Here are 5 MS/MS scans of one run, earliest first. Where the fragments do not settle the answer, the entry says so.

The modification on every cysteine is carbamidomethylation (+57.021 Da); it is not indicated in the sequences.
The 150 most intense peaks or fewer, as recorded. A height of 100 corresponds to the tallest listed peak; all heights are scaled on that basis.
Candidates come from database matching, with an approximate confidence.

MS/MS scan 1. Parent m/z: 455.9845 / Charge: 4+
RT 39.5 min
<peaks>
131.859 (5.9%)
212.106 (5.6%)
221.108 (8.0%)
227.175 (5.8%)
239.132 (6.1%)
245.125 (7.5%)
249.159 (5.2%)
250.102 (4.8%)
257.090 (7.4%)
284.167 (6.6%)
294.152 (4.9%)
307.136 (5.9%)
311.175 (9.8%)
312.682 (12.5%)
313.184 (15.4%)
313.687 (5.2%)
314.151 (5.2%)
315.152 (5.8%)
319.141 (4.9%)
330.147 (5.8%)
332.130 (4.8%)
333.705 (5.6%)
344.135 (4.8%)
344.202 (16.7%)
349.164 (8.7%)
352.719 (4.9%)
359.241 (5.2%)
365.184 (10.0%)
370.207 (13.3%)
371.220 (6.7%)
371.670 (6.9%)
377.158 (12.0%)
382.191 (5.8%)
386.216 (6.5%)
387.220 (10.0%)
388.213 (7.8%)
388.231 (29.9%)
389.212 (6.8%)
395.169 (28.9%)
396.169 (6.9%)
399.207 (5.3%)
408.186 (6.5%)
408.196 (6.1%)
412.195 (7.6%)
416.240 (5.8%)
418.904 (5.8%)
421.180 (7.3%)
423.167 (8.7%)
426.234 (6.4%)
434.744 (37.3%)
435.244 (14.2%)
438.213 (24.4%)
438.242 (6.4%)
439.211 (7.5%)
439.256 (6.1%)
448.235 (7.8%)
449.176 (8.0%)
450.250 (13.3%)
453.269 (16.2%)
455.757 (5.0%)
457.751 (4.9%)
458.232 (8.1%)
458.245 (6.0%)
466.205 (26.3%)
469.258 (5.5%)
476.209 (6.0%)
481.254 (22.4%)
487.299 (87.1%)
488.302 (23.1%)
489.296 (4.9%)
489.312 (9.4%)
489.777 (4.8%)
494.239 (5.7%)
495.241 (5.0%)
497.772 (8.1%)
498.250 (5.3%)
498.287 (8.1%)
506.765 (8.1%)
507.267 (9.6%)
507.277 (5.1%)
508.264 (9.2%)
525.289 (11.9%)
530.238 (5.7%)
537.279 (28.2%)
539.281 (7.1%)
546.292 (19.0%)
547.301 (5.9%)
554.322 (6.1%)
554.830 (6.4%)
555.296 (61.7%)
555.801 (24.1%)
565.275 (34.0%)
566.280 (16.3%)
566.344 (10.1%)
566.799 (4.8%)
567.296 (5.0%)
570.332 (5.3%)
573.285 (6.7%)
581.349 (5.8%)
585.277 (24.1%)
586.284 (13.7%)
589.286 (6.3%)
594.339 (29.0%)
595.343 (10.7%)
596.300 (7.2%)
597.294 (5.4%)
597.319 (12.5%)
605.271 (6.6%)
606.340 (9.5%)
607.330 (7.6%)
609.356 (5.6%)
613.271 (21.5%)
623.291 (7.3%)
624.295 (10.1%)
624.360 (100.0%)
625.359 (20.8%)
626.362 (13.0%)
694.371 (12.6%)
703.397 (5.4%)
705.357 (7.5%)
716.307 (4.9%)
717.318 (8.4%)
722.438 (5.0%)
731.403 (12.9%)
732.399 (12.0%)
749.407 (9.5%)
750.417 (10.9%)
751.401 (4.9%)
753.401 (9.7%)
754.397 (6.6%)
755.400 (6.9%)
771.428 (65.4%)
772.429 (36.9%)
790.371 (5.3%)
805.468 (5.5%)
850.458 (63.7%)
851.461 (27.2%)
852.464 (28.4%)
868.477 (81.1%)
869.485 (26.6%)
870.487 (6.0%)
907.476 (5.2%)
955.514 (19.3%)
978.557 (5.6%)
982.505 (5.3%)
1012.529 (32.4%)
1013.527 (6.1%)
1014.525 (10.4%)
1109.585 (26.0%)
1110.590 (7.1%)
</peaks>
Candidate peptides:
* FAEQHVPGSPFHVNVR | 99%
Modified residues: none
Elemental formula: C83H121N25O22
Monoisotopic mass: 1819.9118 Da
Cleavages seen: 10 of 15
Explained peaks: b5++ 307.136, y5++ 312.682, b3-H2O 330.147, int EQH-H2O 377.158, y6++ 386.216, y3 388.231, int EQH 395.169, int EQH isotope 396.169, y7-NH3++ 426.234, y7++ 434.744, y7++ isotope 435.244, int AEQH 466.205, y8-H2O++ 469.258, b4 476.209, int PFHV 481.254, y4 487.299, y4 isotope 488.302, int EQHV 494.239, y9-H2O++ 497.772, y9-NH3++ 498.250, y9++ 506.765, y9++ isotope 507.267, y10-H2O++ 546.292, y10++ 555.296, y10++ isotope 555.801, a5 585.277, a5 isotope 586.284, y5-NH3 607.330, b5 613.271, int PGSPFH 623.291, y5 624.360, y5 isotope 625.359, y5 2nd isotope 626.362, int PFHVNV 694.371, y6 771.428, y6 isotope 772.429, y7 868.477, y7 isotope 869.485, y7 2nd isotope 870.487, y8 955.514, y9 1012.529, y9 isotope 1013.527, y10 1109.585, y10 isotope 1110.590

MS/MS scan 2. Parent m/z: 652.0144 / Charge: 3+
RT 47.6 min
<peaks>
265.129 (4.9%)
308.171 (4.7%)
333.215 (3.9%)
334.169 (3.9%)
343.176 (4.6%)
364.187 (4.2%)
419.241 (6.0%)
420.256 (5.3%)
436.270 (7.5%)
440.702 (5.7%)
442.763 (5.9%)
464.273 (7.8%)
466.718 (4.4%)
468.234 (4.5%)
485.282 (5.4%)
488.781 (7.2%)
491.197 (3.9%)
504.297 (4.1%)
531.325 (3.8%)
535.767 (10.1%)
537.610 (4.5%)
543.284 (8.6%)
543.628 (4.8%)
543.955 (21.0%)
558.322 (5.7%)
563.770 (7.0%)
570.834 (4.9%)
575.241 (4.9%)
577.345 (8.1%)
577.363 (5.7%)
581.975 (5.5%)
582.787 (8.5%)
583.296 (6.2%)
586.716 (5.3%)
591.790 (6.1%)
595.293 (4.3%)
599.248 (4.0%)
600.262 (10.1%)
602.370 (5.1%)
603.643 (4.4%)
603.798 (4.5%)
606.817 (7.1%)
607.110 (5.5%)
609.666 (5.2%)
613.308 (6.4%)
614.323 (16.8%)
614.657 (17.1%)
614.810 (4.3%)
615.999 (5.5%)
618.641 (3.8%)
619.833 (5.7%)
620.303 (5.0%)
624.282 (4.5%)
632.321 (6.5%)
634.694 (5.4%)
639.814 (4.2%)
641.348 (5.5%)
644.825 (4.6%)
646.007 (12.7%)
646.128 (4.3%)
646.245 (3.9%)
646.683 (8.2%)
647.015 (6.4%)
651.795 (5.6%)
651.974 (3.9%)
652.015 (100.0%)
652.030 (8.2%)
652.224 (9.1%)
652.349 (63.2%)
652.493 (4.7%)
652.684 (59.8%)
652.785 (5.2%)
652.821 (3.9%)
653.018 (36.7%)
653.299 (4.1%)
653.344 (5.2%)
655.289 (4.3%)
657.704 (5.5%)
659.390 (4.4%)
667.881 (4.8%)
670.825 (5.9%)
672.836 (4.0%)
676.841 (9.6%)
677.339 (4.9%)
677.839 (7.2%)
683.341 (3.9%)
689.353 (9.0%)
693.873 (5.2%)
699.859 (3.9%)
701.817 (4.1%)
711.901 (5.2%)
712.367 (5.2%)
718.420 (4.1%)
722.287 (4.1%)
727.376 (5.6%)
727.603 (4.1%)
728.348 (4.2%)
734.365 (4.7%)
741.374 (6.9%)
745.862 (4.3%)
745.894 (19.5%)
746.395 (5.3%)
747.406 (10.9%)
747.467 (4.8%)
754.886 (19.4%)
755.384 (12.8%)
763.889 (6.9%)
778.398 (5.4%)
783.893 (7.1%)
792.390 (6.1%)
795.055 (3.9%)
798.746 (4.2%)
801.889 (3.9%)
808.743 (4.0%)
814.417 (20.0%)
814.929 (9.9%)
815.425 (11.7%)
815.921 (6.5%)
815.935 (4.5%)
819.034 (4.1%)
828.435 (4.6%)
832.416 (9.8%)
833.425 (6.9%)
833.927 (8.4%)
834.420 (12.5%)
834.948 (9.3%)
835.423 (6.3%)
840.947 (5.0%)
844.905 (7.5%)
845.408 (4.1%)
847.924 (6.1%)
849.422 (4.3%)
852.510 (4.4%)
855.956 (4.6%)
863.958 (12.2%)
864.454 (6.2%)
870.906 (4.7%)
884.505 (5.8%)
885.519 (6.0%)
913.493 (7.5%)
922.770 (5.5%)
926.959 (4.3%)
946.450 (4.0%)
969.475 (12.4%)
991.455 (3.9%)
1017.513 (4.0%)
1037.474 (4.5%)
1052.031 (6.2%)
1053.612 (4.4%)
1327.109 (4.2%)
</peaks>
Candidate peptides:
* LNVHIVAHTHDDVGWLK | 80%
* INVHIVAHTHDDVGWLK | 20%
Explained peaks (top candidate): int VAH 308.171, int VGW 343.176, b8++ 442.763, int HTHD 491.197, y9++ 535.767, y14+++ 543.284, b5 577.345, y10-H2O++ 595.293, y5 602.370, y16+++ 614.323, y16+++ isotope 614.657, y11++ 639.814, precursor-H2O+++ 646.007, precursor+++ 652.015, precursor+++ isotope 652.349, precursor+++ 2nd isotope 652.684, precursor+++ 3rd isotope 653.018, b6-NH3 659.390, b12++ 676.841, b12++ isotope 677.339, b12++ 2nd isotope 677.839, y12++ 689.353, y13++ 745.894, y13++ isotope 746.395, b7 747.467, b14++ 754.886, b14++ isotope 755.384, y14++ 814.417, y7 832.416, y7 isotope 833.425, b15++ 847.924, y15++ 863.958, y15++ isotope 864.454, b8 884.505, y8 969.475

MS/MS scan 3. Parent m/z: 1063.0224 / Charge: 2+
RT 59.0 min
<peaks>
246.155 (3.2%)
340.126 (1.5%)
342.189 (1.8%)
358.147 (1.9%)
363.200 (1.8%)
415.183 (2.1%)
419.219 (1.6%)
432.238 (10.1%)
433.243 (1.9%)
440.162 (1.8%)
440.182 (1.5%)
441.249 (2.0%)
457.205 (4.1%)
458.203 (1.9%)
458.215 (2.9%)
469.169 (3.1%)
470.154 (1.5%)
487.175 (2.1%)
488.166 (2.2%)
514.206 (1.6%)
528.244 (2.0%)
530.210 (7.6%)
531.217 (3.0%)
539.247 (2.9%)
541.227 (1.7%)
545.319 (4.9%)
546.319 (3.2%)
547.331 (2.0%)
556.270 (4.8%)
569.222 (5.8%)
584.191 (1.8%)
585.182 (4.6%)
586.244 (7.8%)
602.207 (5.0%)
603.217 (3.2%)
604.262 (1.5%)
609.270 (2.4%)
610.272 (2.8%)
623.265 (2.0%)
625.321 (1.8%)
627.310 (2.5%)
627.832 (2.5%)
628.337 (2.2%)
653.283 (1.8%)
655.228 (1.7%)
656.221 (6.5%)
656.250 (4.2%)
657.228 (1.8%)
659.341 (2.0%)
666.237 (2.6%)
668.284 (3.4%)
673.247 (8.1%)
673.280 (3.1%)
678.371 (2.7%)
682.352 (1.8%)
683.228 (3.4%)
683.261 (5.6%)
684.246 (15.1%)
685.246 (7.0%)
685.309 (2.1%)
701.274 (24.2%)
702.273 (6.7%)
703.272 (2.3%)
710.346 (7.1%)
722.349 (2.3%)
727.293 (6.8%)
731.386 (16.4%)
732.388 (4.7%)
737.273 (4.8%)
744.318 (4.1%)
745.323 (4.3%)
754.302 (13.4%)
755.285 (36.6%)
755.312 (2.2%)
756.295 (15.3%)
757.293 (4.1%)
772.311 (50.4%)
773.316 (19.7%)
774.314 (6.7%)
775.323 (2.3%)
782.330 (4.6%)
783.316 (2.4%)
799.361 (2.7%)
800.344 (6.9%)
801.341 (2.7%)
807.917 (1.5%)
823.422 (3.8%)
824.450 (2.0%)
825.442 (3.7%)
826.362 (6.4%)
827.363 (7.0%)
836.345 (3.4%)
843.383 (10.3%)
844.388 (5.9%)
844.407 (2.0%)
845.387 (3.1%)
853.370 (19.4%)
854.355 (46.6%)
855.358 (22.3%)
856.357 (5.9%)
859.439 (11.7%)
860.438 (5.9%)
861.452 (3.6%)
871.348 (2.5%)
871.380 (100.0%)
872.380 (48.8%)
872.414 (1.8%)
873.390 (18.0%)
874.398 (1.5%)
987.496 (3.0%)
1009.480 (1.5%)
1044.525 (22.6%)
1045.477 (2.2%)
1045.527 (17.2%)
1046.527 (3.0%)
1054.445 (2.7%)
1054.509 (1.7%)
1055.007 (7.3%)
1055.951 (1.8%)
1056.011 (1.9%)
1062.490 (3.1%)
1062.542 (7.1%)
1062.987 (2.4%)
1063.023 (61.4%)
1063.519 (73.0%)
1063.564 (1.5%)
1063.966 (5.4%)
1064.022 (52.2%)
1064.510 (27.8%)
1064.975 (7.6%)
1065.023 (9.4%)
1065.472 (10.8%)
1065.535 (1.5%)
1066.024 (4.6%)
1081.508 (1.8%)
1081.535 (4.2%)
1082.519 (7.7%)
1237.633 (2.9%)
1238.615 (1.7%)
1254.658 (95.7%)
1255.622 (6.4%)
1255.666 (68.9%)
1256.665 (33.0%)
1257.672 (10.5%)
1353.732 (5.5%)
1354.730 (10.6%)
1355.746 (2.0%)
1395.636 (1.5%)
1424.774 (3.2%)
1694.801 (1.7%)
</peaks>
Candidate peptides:
* VADENGNAVPIGQQGEIWAR picked at isotope +1 | 90%
Modified residues: none
Elemental formula: C91H142N28O31
Monoisotopic mass: 2123.0396 Da
Cleavages seen: 12 of 19
Explained peaks: y2 246.155, b4 415.183, y3 432.238, y3 isotope 433.243, y4 545.319, y4 isotope 546.319, b6-NH3 569.222, b6 586.244, y11++ 627.832, y11++ isotope 628.337, b7-NH3 683.261, y6 731.386, y6 isotope 732.388, b8-NH3 754.302, b8-NH3 isotope 755.312, b9-NH3 853.370, y7 859.439, y7 isotope 860.438, y8 987.496, y9 1044.525, y9 isotope 1045.527, y9 2nd isotope 1046.527, y11-NH3 1237.633, y11 1254.658, y11 isotope 1255.666, y11 2nd isotope 1256.665, y11 3rd isotope 1257.672, y12 1353.732, y12 isotope 1354.730, y13 1424.774

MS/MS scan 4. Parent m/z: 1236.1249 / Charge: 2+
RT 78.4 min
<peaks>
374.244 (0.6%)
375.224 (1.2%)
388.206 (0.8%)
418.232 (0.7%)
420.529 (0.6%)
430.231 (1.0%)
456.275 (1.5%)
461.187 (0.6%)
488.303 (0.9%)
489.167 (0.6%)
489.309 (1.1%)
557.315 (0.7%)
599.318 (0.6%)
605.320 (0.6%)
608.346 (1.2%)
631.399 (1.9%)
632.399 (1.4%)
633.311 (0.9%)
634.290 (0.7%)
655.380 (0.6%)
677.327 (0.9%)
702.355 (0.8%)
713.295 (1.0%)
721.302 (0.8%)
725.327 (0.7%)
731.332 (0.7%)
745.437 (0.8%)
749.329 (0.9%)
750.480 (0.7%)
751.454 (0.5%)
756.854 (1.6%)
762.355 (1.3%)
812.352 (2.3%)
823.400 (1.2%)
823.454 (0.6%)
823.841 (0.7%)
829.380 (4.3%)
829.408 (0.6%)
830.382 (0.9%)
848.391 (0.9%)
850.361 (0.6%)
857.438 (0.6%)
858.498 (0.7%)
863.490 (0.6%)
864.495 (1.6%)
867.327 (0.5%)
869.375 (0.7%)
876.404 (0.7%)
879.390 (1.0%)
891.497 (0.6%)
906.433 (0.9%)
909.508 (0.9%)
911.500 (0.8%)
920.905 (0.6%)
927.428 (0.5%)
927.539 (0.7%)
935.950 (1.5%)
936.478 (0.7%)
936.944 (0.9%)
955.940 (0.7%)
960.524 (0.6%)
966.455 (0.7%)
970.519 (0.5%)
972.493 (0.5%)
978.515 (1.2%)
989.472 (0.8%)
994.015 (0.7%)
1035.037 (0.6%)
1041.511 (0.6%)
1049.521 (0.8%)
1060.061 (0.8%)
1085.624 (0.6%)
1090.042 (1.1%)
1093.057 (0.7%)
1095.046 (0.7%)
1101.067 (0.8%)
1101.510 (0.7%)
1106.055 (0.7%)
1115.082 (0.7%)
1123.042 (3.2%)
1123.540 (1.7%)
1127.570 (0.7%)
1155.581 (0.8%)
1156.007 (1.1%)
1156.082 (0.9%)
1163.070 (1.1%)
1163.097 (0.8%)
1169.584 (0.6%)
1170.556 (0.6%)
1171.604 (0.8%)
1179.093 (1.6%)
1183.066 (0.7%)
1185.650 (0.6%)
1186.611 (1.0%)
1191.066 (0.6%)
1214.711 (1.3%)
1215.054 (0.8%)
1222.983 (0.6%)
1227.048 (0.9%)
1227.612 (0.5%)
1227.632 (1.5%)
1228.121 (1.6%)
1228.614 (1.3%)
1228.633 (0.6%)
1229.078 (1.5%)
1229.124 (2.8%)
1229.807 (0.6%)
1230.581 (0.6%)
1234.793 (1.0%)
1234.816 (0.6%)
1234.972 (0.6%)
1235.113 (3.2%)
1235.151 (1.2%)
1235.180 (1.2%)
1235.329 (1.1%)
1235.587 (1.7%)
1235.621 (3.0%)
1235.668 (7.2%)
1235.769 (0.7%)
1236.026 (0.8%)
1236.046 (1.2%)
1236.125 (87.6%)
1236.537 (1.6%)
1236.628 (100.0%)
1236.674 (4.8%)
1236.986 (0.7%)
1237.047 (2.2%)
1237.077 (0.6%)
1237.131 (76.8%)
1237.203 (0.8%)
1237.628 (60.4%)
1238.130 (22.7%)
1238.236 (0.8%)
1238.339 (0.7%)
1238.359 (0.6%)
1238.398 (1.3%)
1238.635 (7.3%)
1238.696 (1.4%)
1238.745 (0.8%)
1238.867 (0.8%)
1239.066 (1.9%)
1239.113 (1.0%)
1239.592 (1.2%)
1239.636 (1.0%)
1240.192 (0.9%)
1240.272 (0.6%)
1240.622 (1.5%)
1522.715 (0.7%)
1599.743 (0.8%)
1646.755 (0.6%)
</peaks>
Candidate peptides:
* ILGPLHNNEQFTEDDFILLDK | 90%
Modified residues: none
Elemental formula: C112H171N27O36
Monoisotopic mass: 2470.2380 Da
Cleavages seen: 10 of 20
Explained peaks: y3 375.224, y4 488.303, b6 631.399, b6 isotope 632.399, b7 745.437, y7 863.490, b16-NH3++ 927.428, b16++ 935.950, b9-H2O 970.519, y8 978.515, y16++ 989.472, y19++ 1123.042, y19++ isotope 1123.540, b20++ 1163.070, y20-H2O++ 1170.556, precursor-NH3++ 1227.632, precursor++ 1236.125, precursor++ isotope 1236.628

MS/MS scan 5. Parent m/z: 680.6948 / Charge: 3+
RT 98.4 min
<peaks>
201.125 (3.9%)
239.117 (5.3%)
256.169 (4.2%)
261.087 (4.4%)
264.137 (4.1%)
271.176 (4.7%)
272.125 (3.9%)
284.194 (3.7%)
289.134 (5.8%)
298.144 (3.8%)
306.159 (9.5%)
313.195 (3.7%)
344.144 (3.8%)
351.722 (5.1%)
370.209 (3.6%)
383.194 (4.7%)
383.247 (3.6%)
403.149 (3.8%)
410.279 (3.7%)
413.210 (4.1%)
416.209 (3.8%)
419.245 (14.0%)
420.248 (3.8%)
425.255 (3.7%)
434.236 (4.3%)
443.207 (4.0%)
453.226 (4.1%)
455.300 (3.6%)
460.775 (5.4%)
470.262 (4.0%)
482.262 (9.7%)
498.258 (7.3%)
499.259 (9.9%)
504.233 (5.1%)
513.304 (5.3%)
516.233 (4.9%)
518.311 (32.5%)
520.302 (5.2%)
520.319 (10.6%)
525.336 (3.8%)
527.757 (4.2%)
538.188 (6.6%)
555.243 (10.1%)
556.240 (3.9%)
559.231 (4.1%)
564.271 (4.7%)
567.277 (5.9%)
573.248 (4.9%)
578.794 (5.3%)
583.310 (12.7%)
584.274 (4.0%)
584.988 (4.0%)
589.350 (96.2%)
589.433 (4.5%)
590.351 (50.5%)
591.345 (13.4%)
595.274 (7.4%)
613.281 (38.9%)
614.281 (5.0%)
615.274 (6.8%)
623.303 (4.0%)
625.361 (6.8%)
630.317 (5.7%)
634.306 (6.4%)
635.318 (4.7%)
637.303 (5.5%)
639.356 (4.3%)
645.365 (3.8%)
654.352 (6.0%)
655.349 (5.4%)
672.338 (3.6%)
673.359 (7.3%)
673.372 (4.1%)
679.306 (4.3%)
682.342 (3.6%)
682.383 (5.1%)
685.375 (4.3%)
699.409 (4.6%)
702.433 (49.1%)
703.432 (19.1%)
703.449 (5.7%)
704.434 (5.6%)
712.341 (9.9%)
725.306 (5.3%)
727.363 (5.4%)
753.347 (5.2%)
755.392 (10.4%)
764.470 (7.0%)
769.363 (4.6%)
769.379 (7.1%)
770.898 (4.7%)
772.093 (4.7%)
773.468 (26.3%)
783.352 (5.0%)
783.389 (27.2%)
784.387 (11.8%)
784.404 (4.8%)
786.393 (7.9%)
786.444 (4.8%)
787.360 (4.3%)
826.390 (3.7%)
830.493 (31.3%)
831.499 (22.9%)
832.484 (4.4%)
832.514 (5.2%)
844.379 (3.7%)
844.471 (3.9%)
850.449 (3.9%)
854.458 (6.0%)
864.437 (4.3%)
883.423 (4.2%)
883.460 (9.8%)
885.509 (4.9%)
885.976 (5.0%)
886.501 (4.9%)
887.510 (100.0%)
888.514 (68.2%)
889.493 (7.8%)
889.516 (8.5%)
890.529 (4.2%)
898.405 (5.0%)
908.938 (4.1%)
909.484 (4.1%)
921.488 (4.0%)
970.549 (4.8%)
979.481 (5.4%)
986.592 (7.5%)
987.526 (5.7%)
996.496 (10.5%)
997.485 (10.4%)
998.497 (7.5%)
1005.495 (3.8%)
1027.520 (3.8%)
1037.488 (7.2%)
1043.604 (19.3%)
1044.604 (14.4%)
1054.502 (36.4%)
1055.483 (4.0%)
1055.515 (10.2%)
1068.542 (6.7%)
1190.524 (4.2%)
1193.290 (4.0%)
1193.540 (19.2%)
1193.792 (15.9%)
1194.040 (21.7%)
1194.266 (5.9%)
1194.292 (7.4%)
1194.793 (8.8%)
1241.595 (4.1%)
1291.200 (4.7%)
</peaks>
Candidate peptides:
* DGVPITADDLGVGGALAVLMR | 99%
Modified residues: none
Elemental formula: C88H150N24O29S
Monoisotopic mass: 2039.0721 Da
Cleavages seen: 15 of 20
Explained peaks: b3 272.125, y2-NH3 289.134, y2 306.159, int DDL 344.144, y6++ 351.722, int TADD 403.149, y3 419.245, y3 isotope 420.248, b5 482.262, int PITAD 498.258, y4 518.311, b6 583.310, y5 589.350, y5 isotope 590.351, int PITADD 613.281, int PITADD isotope 614.281, b7 654.352, y6 702.433, y6 isotope 703.432, y6 2nd isotope 704.434, b8 769.379, y16-H2O++ 770.898, y7 773.468, y8 830.493, y8 isotope 831.499, y9 887.510, y9 isotope 888.514, y9 2nd isotope 889.516, b10-H2O 979.481, y10 986.592, b10 997.485, b10 isotope 998.497, y11 1043.604, y11 isotope 1044.604, b11 1054.502

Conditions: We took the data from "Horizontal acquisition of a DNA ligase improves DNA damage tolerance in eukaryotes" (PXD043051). Species sampled: Adineta vaga. Bdelloid rotifer Adineta vaga was exposed to X-ray radiation and its soluble proteome was compared with non-irradiated animals at several times after irradiation. The aim was to find proteins induced by ionizing radiation, such as a horizontally acquired DNA ligase. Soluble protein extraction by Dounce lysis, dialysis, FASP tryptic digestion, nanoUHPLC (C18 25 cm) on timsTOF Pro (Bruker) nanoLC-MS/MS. Recorded for this sample: material: whole animal soluble protein extract. Protease for the digest: trypsin. Note that the instrument was timsTOF Pro.